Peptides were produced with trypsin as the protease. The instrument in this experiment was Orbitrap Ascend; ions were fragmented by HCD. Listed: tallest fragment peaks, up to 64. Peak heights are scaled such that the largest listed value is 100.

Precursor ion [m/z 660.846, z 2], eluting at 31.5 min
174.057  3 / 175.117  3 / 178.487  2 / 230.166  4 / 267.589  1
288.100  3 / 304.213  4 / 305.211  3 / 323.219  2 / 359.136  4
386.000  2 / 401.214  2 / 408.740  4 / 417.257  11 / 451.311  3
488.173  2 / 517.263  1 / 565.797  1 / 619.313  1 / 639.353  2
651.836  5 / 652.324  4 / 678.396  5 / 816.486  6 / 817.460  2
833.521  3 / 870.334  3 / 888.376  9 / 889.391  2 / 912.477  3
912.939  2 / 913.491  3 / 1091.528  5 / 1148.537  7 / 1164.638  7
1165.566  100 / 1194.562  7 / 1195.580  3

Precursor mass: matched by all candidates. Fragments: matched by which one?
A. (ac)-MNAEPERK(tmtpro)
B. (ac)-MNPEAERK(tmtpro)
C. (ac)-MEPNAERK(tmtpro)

(ac)-MNAEPERK(tmtpro), choice A.

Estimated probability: 99%
Peak assignments: y4^2+ 417.26, y4-NH3 816.49, p-H2O^2+ 651.84, y4-NH3^2+ 408.74, p-NH3^2+ 652.32, b3 359.14, y4 833.52, y1 451.31, b1 174.06, b2 288.10, tag ion 305.21, b4 488.17, y7-NH3^2+ 565.80